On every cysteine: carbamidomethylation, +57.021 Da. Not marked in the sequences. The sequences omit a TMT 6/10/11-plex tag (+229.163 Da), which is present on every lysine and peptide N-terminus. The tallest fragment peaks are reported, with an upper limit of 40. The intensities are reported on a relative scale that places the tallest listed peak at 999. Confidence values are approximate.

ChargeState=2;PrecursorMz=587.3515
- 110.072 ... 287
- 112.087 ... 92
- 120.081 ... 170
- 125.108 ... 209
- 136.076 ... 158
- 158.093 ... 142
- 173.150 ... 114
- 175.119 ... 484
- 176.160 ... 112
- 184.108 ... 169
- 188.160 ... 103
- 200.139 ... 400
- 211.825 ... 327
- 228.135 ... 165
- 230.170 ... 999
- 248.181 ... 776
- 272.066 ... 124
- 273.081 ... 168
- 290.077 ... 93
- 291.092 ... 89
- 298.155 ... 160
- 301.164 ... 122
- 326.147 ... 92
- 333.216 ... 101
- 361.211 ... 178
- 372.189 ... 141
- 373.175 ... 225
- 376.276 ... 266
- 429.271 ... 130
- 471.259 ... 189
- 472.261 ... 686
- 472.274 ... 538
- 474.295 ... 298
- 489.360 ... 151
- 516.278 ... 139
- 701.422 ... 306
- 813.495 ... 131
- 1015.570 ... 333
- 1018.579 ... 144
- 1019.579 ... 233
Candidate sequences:
1) MLINLGQR, confident
Mods: only the fixed ones | Chemical formula: C48[13C]4H93N14[15N]O13S | Theoretical neutral mass: 1172.6903 Da | Intensity explained: 28% | Bonds covered: 4 of 7 | Observed mass: 1172.688 Da | Residues the ladder does not order: I3-N4, L5-Q7
Peak labels: {"112.087": "immonium R-NH3", "158.093": "y1-NH3", "175.119": "y1", "230.170": "tag ion", "333.216": "a1", "361.211": "b1", "474.295": "b2", "701.422": "b4", "813.495": "y7"}

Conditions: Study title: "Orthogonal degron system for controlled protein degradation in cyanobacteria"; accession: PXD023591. The sample comes from Synechococcus elongatus PCC 7942 = FACHB-805. The sample: strain: PCC 7942; method: TMT labelling, nanoLC-MS/MS Q Exactive HF-X, HCD DDA; mixed conditions: uninduced, 2 h induced, 4 h induced degron system (3 replicates each). Digestion was done with trypsin.